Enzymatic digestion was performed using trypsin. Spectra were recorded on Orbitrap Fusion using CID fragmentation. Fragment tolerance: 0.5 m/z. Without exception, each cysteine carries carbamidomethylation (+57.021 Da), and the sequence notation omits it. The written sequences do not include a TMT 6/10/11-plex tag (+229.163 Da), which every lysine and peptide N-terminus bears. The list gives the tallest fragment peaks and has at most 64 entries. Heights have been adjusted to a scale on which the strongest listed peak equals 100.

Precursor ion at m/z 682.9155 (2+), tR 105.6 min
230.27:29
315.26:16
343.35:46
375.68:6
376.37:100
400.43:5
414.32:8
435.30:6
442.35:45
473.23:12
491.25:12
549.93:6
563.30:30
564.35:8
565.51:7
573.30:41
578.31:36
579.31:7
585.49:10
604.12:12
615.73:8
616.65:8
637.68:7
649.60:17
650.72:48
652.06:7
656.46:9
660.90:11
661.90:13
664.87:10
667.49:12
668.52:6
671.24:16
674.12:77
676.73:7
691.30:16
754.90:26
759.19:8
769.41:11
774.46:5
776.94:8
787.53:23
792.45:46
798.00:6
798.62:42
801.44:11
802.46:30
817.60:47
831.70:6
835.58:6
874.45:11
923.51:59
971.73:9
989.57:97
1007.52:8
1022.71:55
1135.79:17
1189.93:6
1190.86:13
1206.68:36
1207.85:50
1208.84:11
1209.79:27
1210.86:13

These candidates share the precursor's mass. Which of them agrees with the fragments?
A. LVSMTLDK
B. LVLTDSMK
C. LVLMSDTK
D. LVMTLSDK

D

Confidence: high
Assignments: a1 (315.26) | b1 (343.35) | y1 (376.37) | a2 (414.32) | b2 (442.35) | y2-18 (473.23) | y2 (491.25) | b3 (573.30) | y3 (578.31) | y3 isotope (579.31) | b4-18 (656.46) | precursor-18^2+ (674.12) | y4 (691.30) | b5-18 (769.41) | y5-18 (774.46) | b5 (787.53) | y5 (792.45) | b6 (874.45) | y6 (923.51) | b7 (989.57) | y7 (1022.71)